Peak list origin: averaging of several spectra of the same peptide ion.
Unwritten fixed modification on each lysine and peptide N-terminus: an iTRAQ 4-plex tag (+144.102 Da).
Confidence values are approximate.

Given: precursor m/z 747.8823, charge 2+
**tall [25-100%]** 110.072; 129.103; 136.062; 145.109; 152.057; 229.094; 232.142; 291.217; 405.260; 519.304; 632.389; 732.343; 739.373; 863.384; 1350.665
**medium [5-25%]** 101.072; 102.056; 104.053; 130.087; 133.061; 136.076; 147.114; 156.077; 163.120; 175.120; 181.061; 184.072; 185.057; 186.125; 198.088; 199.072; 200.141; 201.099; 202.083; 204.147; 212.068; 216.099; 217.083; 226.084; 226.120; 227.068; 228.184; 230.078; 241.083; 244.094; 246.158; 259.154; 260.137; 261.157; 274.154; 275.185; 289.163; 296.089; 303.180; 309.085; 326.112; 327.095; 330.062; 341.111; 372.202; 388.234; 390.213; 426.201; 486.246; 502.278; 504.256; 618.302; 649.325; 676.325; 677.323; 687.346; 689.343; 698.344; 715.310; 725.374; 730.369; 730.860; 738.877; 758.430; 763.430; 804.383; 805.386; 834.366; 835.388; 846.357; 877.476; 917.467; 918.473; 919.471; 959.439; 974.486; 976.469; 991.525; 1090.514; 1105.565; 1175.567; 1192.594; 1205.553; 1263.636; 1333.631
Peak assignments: 104.05 = Imm-M; 145.11 = tag ion; 184.07 = int(SN-H2O); 201.10 = int(NN-CO); 202.08 = int(SN); 204.15 = a1; 229.09 = int(NN); 232.14 = b1; 275.19 = a2; 291.22 = y1; 303.18 = b2; 372.20 = b3-H2O; 388.23 = y2-NH3; 390.21 = b3; 405.26 = y2; 486.25 = b4-H2O; 502.28 = y3-NH3; 504.26 = b4; 519.30 = y3; 618.30 = b5; 632.39 = y4; 715.31 = b6-NH3; 732.34 = b6; 738.88 = prec-H2O++; 739.37 = prec-NH3++; 763.43 = y5; 835.39 = a7; 846.36 = b7-NH3; 863.38 = b7; 877.48 = y6; 959.44 = b8-NH3; 974.49 = y7-NH3; 976.47 = b8; 991.53 = y7; 1090.51 = b9; 1105.57 = y8; 1175.57 = y9-NH3; 1192.59 = y9; 1263.64 = y10
Assignment: SASNNNMINNK - 0.99
Calculated mass: 1493.7500 Da
Backbone bonds with an ion: 10 of 10

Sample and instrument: This sample is of Plasmodium falciparum origin. The spectra were recorded with HCD fragmentation.